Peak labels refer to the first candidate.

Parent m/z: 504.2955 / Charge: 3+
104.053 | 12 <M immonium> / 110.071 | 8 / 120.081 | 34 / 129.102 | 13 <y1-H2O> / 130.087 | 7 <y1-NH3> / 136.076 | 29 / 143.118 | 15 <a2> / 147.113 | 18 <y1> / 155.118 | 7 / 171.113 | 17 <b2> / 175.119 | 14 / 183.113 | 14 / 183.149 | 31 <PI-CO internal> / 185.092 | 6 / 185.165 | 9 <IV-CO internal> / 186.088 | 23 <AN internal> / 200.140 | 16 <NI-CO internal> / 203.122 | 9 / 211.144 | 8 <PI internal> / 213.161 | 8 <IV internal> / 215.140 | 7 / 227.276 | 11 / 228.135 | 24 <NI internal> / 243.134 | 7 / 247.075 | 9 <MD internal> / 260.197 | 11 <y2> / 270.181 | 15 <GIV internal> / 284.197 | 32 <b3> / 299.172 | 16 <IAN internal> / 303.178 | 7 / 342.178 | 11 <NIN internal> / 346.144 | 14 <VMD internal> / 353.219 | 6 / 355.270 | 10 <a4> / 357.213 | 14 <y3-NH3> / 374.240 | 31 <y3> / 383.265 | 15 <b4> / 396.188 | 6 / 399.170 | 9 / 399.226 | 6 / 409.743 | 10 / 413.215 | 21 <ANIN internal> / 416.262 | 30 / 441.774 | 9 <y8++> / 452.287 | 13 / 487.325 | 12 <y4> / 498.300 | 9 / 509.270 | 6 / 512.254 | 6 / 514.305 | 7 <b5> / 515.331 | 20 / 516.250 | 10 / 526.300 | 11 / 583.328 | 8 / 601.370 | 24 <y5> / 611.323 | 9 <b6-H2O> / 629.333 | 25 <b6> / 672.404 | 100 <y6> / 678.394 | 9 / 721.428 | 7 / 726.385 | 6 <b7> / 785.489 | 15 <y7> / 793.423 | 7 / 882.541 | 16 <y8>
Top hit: LGIVMDPIANINIK (confident)
Error: +3.8 ppm | Share of listed intensity explained: 66% | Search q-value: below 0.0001 | Neutral mass: 1509.865 Da | Order taken from the database: L1-G2

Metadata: Digestion enzyme: trypsin. Precursors were fragmented using HCD.